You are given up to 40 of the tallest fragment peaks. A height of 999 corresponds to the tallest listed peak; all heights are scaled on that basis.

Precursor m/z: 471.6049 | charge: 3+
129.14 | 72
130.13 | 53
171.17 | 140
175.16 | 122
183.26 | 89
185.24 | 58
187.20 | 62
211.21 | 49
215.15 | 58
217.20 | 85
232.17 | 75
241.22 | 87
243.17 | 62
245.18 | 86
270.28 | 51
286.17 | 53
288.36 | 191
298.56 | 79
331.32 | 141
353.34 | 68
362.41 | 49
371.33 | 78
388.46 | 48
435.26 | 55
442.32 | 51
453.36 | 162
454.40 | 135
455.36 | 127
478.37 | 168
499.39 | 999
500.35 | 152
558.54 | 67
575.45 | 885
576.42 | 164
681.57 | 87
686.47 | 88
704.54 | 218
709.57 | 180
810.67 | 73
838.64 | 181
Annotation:
129.14 a1
175.16 y1
215.15 y2-NH3
232.17 y2
270.28 b2
288.36 y5++
331.32 y3
371.33 b3
478.37 y4
499.39 b4
500.35 b4 isotope
575.45 y5
576.42 y5 isotope
686.47 y6-H2O
704.54 y6
709.57 b6
838.64 b7
Rank 1: RLTQPLEPFVGR
P(correct): 99%
Not ruled out: none found
PTMs: none
Theoretical neutral mass: 1411.7936 Da
Mass error: -0.5 ppm
Matched intensity: 68%
Protein's organism: Deinococcus radiodurans
Measured neutral mass: 1411.793 Da
Order not shown by the fragments: R1-L2, P5-L6

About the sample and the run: The sample under study is from Deinococcus radiodurans R1 = ATCC 13939 = DSM 20539. Peptides were produced with trypsin as the protease. Tandem mass spectra were obtained by HCD. MS2 resolution: low (0.5 m/z tolerance).